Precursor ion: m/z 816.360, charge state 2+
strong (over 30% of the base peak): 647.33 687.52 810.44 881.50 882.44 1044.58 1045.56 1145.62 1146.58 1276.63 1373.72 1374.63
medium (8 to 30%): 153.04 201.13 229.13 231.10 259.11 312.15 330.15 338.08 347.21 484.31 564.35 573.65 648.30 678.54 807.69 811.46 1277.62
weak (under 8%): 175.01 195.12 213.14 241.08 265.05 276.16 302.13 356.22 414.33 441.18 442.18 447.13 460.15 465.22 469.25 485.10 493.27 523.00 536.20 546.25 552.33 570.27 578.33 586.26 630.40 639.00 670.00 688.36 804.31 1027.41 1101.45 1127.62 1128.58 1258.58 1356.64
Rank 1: EEPMTYAYYHATR
Estimated confidence: almost certain, 99%
Not ruled out: -
Bond coverage: 10 of 12; Residues the ladder does not order: T12-R13
Matched peaks:
a2	231.10
b2-H2O	241.08
b2	259.11
y2	276.16
y3-NH3	330.15
b3-H2O	338.08
y3	347.21
b3	356.22
y7^2	441.18
b4-H2O	469.25
y4	484.31
y8^2	523.00
y9-H2O^2	564.35
b5-H2O	570.27
y9^2	573.65
y10^2	639.00
y5	647.33
y5 13C	648.30
y11-H2O^2	678.54
y11^2	687.52
b7-H2O	804.31
prec-H2O^2	807.69
y6	810.44
y6 13C	811.46
y7	881.50
y7 13C	882.44
y8	1044.58
y8 13C	1045.56
y9-H2O	1127.62
y9	1145.62
y9 13C	1146.58
y10-H2O	1258.58
y10	1276.63
y10 13C	1277.62
y11	1373.72
y11 13C	1374.63

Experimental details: Conditions of this sample: organism: enrichment culture (Acetobacterium wieringae and Comamonas sp.); material: cells; medium: H2/bicarbonate minimal medium; treatment: isoprene; time: 10 days. Proteins were proteolysed with trypsin. Note that the data were acquired on Orbitrap Fusion Lumos with HCD fragmentation. MS2 resolution: low (0.5 m/z tolerance).